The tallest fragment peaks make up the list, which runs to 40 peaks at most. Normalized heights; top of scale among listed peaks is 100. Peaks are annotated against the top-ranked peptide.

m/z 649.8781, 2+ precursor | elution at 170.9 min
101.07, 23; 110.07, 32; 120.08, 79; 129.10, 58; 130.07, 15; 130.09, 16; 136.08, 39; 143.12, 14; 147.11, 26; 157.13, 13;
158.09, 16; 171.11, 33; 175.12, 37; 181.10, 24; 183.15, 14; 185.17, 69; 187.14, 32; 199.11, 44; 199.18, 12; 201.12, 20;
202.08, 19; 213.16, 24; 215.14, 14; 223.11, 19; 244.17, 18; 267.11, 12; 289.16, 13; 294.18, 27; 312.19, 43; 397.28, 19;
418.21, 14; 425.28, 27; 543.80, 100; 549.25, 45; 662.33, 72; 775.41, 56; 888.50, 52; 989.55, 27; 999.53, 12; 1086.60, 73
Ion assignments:
158.09  y1-NH3
171.11  int. PT-CO
175.12  y1
181.10  int. PT-H2O
185.17  a2
187.14  int. TL-CO
199.11  int. PT
213.16  b2
215.14  int. TL
289.16  y2
294.18  int. PTL-H2O
312.19  int. PTL
418.21  y3
425.28  int. PTLI
543.80  y9++
549.25  y4
662.33  y5
775.41  y6
888.50  y7
989.55  y8
1086.60  y9
Ranking:
  LVPTLIIMENR | 99%
Mods: none | Formula: C58H103N15O16S | Calculated mass: 1297.7428 Da | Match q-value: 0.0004 | Neutral mass: 1297.742 Da | Order not fixed by the main ion series: L1-V2

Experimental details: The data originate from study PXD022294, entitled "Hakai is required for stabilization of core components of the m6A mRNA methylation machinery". Derived from Drosophila melanogaster. Protein digestion was performed with trypsin. Fragmentation was carried out by HCD, with Q Exactive Plus as the instrument.